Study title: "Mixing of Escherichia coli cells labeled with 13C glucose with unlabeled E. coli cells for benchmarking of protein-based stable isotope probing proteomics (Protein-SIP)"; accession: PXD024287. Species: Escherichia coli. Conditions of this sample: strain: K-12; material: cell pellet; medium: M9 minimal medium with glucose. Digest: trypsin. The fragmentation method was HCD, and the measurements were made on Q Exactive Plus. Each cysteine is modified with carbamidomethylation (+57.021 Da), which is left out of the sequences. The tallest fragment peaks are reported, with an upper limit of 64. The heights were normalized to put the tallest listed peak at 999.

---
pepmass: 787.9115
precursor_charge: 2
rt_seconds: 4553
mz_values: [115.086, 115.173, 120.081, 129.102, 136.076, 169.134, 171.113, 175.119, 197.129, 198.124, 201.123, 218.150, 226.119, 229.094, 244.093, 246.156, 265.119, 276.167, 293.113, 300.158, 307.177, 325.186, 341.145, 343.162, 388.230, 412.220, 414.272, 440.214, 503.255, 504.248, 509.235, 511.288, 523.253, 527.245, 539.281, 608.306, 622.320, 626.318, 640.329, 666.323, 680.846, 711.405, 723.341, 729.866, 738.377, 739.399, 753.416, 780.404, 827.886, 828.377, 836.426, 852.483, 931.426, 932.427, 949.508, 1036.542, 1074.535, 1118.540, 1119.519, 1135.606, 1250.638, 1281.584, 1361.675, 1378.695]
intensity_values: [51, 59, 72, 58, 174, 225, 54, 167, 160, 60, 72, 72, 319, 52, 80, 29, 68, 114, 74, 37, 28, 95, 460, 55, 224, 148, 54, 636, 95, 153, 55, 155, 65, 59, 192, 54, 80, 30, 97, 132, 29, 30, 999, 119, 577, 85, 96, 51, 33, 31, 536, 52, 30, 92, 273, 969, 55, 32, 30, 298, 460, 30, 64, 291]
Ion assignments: 723.34 [y6] | 1036.54 [y9] | 440.21 [b4] | 738.38 [y13^2] | 836.43 [y7] | 341.15 [int. PQD] | 1250.64 [y11] | 226.12 [int. PQ] | 1135.61 [y10] | 1378.70 [y12] | 949.51 [y8] | 169.13 [a2] | 388.23 [y3] | 539.28 [b5] | 136.08 [Imm-Y] | 175.12 [y1] | 197.13 [b2] | 511.29 [a5] | 412.22 [a4] | 666.32 [y5] | 729.87 [y13-NH3^2] | 640.33 [int. PQDVSL] | 503.26 [y4] | 325.19 [b3] | 739.40 [b7] | 244.09 [int. QD] | 201.12 [int. SL] | 1361.68 [y12-NH3] | 198.12 [int. PQ-CO] | 527.25 [int. PQDVS] | 343.16 [int. QDV] | 171.11 [int. IG] | 608.31 [b6-H2O] | 852.48 [b8] | 711.41 [a7] | 626.32 [b6] | 680.85 [y12-H2O^2] | 307.18 [b3-H2O]
Top hit: VPQDVSLIGYDNVR 0.99
Elemental formula: C69H111N19O23; Calculated monoisotopic mass: 1573.8100 Da; Matched intensity: 84%; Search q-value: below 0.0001; Protein match: HTH-type transcriptional repressor PurR (purR, P0ACP8); Protein positions: 265-278; Observed mass: 1573.808 Da; Order not fixed by the main ion series: N12-V13